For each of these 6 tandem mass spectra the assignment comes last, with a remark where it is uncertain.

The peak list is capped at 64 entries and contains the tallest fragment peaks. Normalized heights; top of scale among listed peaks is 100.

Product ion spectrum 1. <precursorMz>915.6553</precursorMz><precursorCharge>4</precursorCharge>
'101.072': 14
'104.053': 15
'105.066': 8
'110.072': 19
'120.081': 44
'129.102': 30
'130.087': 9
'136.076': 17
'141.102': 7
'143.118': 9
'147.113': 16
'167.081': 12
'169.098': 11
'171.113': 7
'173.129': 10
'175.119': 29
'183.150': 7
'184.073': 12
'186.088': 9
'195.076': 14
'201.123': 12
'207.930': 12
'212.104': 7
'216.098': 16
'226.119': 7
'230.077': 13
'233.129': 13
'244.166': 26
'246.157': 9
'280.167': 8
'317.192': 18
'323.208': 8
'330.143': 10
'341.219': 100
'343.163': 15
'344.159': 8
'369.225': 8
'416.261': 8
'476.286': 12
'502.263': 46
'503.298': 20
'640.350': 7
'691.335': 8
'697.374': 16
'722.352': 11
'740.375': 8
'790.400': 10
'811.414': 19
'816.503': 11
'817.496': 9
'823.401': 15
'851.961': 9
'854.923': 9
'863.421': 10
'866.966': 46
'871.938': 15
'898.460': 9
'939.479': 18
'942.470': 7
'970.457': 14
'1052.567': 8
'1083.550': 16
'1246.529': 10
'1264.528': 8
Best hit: NDLMSHSTFSSGIMGNAS[Phospho]PYTTNNLQNGHSVAAR (confidence 0.65); alternatively NDLMSHS[Phospho]TFSSGIMGNASPYTTNNLQNGHSVAAR (confidence 0.05)
Peak identities (top candidate): y(1) 175.119, y(2) 246.157, y(3) 317.192, y(4) 416.261, y(5) 503.298, y(6) 640.350, y(7) 697.374, y(7)^3+ 233.129, y(8) 811.414, y(9) 939.479, y(10) 1052.567, y(15)^2+ 823.401, y(16)^2+ 871.938, b(2) 230.077, b(3) 343.163, b(12) 1264.528, y(16)-17^2+ 863.421, b(12)-18 1246.529, TNN internal 330.143, imm Q 101.072, imm M 104.053, imm H 110.072, imm F 120.081, imm Y 136.076

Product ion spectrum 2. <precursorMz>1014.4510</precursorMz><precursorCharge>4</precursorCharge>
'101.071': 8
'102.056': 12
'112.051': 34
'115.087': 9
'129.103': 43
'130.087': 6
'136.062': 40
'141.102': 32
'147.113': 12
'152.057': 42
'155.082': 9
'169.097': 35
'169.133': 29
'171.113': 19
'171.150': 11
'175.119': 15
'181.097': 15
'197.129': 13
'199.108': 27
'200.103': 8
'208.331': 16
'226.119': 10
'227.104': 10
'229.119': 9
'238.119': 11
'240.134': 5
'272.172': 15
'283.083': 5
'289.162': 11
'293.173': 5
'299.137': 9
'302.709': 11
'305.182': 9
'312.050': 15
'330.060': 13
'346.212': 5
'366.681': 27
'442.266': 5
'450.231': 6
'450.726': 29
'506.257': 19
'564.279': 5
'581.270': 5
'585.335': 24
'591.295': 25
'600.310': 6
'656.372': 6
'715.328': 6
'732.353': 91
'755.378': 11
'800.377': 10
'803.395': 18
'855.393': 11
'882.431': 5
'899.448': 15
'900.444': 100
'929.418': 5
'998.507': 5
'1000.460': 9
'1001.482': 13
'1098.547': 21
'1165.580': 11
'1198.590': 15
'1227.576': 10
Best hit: VVKDAQEEVEAPVPEDSHNADETAGSAT[Phospho]PTPAPESNGTK (confidence 0.80)
Peak identities: y(1) 147.113, y(3) 305.182, y(5) 506.257, y(7) 732.353, y(7)^2+ 366.681, y(8) 803.395, y(9) 900.444, y(9)^2+ 450.726, y(10) 1001.482, y(11) 1098.547, b(4) 442.266, b(8) 899.448, b(8)^2+ 450.231, b(9) 998.507, b(10)^2+ 564.279, b(11) 1198.590, y(1)-18 129.103, y(1)-17 130.087, y(7)-17 715.328, b(8)-17 882.431, b(11)-17^2+ 591.295, a(2) 171.150, AP-28 internal 141.102, AP internal 169.097, PV-28 internal 169.133, PT-28 internal 171.113, PT-18 internal 181.097, PV internal 197.129, PT internal 199.108, AQ internal 200.103, PE internal 227.104, EV internal 229.119, imm Q 101.071, imm E 102.056

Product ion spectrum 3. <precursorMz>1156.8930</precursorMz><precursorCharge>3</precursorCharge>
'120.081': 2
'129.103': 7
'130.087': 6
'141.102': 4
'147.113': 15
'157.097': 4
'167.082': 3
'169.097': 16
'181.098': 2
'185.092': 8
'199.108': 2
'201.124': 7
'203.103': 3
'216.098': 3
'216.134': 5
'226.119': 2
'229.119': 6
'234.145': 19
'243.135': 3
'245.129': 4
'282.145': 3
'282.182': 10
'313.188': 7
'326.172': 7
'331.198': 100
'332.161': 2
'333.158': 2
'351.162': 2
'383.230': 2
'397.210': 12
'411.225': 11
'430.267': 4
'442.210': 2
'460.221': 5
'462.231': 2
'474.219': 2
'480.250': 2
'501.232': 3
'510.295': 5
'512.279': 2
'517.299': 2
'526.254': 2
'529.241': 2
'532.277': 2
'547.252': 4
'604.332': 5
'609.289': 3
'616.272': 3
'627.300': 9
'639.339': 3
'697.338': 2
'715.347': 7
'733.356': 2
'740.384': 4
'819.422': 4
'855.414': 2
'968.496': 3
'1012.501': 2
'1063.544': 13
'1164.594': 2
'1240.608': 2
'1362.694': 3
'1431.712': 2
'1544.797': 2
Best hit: DLPALETDLGSGAIDSSALIS[Phospho]PTTPFSQSSVPSK (confidence 0.95)
Modified residues: phosphorylation on S21 | Explained intensity: 88%
Peak identities: y(1) 147.113, y(2) 234.145, y(3) 331.198, y(4) 430.267, y(5) 517.299, y(6) 604.332, y(8) 819.422, y(10) 1063.544, y(10)^2+ 532.277, y(11) 1164.594, y(13) 1362.694, b(2) 229.119, b(3) 326.172, b(4) 397.210, b(5) 510.295, b(6) 639.339, b(7) 740.384, b(8) 855.414, b(9) 968.496, b(13) 1240.608, y(1)-18 129.103, y(1)-17 130.087, y(2)-18 216.134, y(3)-18 313.188, y(3)-18^2+ 157.097, y(14)-98 1431.712, y(15)-98 1544.797, a(2) 201.124, PA-28 internal 141.102, PS-18 internal 167.082, PA internal 169.097, PT-18 internal 181.098, PS internal 185.092, PT internal 199.108, TT internal 203.103, SQ internal 216.098, LE internal 243.135, PF internal 245.129, LPA internal 282.182, PFS internal 332.161, PALE internal 411.225, PFSQ internal 460.221, PFSQS internal 547.252, PALETD internal 627.300, imm F 120.081

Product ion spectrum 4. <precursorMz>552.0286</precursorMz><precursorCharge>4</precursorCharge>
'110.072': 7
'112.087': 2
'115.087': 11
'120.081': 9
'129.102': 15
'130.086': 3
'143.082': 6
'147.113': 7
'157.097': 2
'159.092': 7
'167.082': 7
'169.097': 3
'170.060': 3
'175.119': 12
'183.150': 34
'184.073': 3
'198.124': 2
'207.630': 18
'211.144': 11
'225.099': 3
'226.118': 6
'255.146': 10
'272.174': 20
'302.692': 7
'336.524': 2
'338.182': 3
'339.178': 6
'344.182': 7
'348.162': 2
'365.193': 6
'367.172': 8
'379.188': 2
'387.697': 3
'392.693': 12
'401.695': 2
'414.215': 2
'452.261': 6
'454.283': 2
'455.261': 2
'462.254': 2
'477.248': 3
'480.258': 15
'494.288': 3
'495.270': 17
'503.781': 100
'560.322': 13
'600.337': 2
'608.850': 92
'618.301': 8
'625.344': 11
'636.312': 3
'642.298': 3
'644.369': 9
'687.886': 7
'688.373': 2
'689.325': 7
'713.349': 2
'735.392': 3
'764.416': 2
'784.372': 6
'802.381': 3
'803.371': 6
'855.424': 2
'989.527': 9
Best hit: AASHLSS[Phospho]PSAPLPQRPQQPR (confidence 0.75); alternatively AASHLS[Phospho]SPSAPLPQRPQQPR (confidence 0.25)
Peak identities (top candidate): y(1) 175.119, y(2) 272.174, y(5) 625.344, y(7)^2+ 455.261, y(8)^2+ 503.781, y(9)^2+ 560.322, y(10)^2+ 608.850, y(11)^2+ 644.369, y(12)^2+ 687.886, b(2) 143.082, b(4) 367.172, b(5) 480.258, y(2)-17 255.146, y(6)-17 764.416, y(8)-17 989.527, y(8)-17^2+ 495.270, y(10)-17^2+ 600.337, b(7)-98 636.312, a(2) 115.087, a(4) 339.178, a(5) 452.261, AP internal 169.097, PL-28 internal 183.150, PQ-28 internal 198.124, PL internal 211.144, SH internal 225.099, PQ internal 226.118, SHL internal 338.182, PQRPQQ internal 735.392, imm H 110.072, imm R-17 112.087

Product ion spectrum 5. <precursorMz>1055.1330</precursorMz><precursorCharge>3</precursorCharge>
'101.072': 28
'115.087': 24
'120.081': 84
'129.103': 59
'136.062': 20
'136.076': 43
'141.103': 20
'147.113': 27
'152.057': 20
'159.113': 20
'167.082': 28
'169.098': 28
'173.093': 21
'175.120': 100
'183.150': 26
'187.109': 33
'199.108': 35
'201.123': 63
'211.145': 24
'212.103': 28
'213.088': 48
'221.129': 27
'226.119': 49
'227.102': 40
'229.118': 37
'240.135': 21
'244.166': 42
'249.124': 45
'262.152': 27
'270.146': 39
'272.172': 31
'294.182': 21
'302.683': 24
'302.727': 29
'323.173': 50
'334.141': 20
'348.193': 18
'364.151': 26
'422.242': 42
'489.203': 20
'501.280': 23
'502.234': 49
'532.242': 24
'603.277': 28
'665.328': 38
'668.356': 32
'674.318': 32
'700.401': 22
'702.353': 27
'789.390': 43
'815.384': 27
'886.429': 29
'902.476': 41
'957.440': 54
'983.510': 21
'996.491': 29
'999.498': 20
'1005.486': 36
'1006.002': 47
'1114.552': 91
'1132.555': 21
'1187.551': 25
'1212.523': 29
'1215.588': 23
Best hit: SVTFDAAPPQVNEYEMATPDLSSIGS[Phospho]NSR (confidence 0.70); alternatively SVTFDAAPPQVNEYEMATPDLSS[Phospho]IGSNSR (confidence 0.15)
Peak identities (top candidate): y(1) 175.120, y(2) 262.152, y(11) 1212.523, b(2) 187.109, b(8) 789.390, b(9) 886.429, y(5)-98 502.234, y(7)-98 702.353, y(9)-98 902.476, y(11)-98 1114.552, y(12)-98 1215.588, y(22)-98^2+ 1187.551, b(2)-18 169.098, b(3)-18 270.146, b(5)-18 532.242, b(6)-18 603.277, b(7)-18 674.318, b(10)-18 996.491, a(2) 159.113, AAP internal 240.135, PPQ internal 323.173, FDA internal 334.141, VTF internal 348.193, TFD internal 364.151, PPQV internal 422.242, PPQVNE internal 665.328, imm Q 101.072, imm F 120.081, imm Y 136.076

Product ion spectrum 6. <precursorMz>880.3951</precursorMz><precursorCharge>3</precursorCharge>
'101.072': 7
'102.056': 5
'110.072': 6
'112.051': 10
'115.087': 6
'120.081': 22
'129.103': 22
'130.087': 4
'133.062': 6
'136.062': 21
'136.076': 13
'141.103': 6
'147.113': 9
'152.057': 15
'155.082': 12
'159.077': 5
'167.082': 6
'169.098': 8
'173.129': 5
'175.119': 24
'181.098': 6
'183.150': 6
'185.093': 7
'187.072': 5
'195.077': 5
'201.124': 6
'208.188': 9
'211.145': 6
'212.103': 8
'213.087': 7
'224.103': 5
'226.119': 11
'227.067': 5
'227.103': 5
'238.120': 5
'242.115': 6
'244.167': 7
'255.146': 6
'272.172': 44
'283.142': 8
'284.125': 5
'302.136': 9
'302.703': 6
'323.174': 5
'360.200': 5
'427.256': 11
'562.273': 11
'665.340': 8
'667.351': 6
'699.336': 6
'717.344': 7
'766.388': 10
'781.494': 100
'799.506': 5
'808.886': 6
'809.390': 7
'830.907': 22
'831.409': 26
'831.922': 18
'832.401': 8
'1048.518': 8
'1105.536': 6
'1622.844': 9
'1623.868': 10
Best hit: AQGS[Phospho]GSSLGGPGGLPGSSGPGQTASFGQR (confidence 0.30); alternatively AQGSGSS[Phospho]LGGPGGLPGSSGPGQTASFGQR (confidence 0.30); alternatively AQGSGS[Phospho]SLGGPGGLPGSSGPGQTASFGQR (confidence 0.25)
Peak identities (top candidate): y(1) 175.119, y(3) 360.200, y(6) 665.340, y(7) 766.388, y(10) 1048.518, y(11) 1105.536, y(15)^2+ 717.344, y(18)^2+ 830.907, imm Q 101.072, imm F 120.081, y(18)^2+ isotope 831.409

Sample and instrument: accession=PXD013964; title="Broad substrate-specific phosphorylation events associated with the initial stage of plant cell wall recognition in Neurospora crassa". Origin (species): Neurospora crassa. Mycelia lysed, reduced, alkylated, trypsin digested, C18 desalted; 200 µg peptides enriched for phosphopeptides by Fe3+-NTA IMAC; label-free LC-MS/MS on Q Exactive (HF) for global and phospho-proteome. Proteolytic enzyme: trypsin.